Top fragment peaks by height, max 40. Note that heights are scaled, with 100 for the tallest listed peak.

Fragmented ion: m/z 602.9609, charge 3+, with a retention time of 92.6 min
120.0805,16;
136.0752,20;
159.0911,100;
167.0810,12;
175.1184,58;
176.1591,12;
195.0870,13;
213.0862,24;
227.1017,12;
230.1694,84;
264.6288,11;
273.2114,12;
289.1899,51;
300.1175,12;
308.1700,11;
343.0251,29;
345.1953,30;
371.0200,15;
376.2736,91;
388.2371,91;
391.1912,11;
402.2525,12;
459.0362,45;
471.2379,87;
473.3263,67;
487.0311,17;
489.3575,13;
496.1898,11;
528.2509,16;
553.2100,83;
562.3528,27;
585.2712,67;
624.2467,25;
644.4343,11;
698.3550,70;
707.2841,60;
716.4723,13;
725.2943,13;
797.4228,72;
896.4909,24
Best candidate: [TMT6plex]-DC[Trioxidation]GATWVVLGHSER
Reliability: fairly confident, 90%
Chemical formula: C73[13C]4H120N21[15N]O26S
Monoisotopic mass: 1805.8569 Da
Error: +2.2 ppm
Share of listed intensity explained: 52%
Backbone bonds with an ion: 12 of 13
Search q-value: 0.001
Taxon: Homo sapiens
Neutral mass: 1805.861 Da
Marked peaks: 159.0911 (immonium W), 175.1184 (y1), 195.0870 (internal GH), 230.1694 (intact tag), 264.6288 (y4^2+), 308.1700 (internal LGH), 345.1953 (b1), 391.1912 (y3), 496.1898 (b2), 528.2509 (y4), 553.2100 (b3), 585.2712 (y5), 624.2467 (b4), 698.3550 (y6), 707.2841 (b5-H2O), 725.2943 (b5), 797.4228 (y7), 896.4909 (y8)

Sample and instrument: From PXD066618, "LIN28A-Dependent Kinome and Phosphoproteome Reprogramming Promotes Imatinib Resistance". Organism: Homo sapiens. Sample details: material: cells; medium: IMDM with GlutaMAX and 10% fetal bovine serum; extract: pSer/pThr phosphopeptides (Ti4+-IMAC). Proteins were proteolysed with trypsin. Peptides were fragmented with HCD and the spectra were recorded on Q Exactive Plus.